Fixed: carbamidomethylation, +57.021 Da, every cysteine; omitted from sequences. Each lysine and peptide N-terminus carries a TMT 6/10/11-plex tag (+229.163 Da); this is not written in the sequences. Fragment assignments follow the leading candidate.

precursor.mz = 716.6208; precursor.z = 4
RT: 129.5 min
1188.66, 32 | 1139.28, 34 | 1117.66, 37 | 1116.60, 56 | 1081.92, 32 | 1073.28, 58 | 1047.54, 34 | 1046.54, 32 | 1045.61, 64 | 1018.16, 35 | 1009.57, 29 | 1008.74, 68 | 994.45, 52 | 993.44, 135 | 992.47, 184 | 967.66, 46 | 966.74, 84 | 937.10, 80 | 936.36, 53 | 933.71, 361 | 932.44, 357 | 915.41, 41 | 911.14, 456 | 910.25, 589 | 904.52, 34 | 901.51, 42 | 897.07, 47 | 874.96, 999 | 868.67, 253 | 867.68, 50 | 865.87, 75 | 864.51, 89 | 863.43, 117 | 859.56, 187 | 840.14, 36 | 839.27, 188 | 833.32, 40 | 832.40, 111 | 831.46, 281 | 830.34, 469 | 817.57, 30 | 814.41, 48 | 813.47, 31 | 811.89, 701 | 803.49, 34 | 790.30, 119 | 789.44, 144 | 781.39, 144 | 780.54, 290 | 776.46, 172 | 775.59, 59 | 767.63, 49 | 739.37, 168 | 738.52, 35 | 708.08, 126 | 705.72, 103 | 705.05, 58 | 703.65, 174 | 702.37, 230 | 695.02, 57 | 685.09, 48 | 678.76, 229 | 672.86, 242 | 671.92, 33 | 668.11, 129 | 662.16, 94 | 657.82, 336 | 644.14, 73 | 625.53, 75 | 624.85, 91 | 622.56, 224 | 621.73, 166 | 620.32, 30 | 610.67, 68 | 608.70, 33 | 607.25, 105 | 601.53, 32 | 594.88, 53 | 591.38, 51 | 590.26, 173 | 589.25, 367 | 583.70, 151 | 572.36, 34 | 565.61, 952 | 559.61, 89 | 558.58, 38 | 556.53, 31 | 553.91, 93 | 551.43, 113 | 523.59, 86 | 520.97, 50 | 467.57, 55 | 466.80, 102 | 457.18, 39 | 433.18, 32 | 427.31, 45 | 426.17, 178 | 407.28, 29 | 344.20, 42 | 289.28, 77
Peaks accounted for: 289.28 -> y2+; 426.17 -> y3+; 589.25 -> y4+; 702.37 -> y5+; 932.44 -> y7+; 466.80 -> y7++; 1045.61 -> y8+; 1116.60 -> y9+; 811.89 -> y14++; 624.85 -> y16+++; 344.20 -> b1+; 620.32 -> b3+; 863.43 -> b5+; 992.47 -> b6+; 565.61 -> b7++; 621.73 -> b8++; 657.82 -> b9++; 739.37 -> b10++; 789.44 -> b11++; 839.27 -> b12++; 910.25 -> b14++; 966.74 -> b15++; 814.41 -> y6-NH3+; 915.41 -> y7-NH3+; 780.54 -> b11-H2O++; 427.31 -> y3+ 13C; 590.26 -> y4+ 13C; 993.44 -> b6+ 13C; 1046.54 -> y8+ 13C; 1117.66 -> y9+ 13C
Best match: NLYNEEHIAYTVAAITELYHNR [high, 99%]
Mods: only the fixed ones | Molecular formula: C126[13C]4H196N33[15N]O39 | Calculated monoisotopic mass: 2862.4503 Da | From protein: Tryptophanase (PAPYR_1484, A0ABQ8UYJ3) | Organism: Paratrimastix pyriformis | Stretches of unproven order: L2-Y3, N4-E5, T16-E17, N21-R22

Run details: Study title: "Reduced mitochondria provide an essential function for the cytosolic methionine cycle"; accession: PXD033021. The specimen is from Paratrimastix pyriformis. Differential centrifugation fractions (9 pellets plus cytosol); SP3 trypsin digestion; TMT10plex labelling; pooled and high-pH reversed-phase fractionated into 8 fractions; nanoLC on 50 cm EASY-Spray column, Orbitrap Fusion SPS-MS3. Peptides were generated by digestion with trypsin. The mass spectrometer used was Orbitrap Fusion, with CID as the fragmentation method. Fragment masses are of low resolution, good to about 0.5 m/z.